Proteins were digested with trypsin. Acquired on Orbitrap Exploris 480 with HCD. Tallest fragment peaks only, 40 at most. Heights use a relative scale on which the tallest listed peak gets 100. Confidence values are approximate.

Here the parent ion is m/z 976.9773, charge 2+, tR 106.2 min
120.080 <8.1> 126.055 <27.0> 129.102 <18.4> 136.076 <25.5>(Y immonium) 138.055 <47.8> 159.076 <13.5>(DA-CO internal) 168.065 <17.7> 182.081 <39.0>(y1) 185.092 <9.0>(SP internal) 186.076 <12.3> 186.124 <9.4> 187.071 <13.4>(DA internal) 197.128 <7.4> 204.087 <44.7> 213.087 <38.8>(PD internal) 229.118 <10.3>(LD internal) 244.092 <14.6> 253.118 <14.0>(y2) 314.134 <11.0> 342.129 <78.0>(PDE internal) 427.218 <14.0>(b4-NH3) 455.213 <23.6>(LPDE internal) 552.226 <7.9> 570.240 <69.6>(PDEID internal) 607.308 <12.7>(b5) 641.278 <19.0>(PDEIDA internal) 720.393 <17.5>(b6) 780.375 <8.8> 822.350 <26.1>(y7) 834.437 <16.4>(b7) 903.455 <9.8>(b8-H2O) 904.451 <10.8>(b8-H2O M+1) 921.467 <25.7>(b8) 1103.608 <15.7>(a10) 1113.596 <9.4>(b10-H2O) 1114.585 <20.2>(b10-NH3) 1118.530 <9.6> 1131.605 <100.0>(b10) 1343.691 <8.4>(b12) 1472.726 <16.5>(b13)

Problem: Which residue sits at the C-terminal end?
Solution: Tyrosine (Y)

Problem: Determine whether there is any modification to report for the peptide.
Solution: No.

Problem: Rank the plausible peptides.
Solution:
- KLDSYLNSPLPDEIDAY [99%]

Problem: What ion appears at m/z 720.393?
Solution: m/z 720.393 represents b6, namely the first 6 residues (KLDSYL), charge 1+.

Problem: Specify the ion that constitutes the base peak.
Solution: For m/z 1131.605, the assignment is b10: the first 10 residues (KLDSYLNSPL), charge 1+.

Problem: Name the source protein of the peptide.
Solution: Chloride intracellular channel protein (CLIC6, A0ABI0P1C8), residues 154 to 170.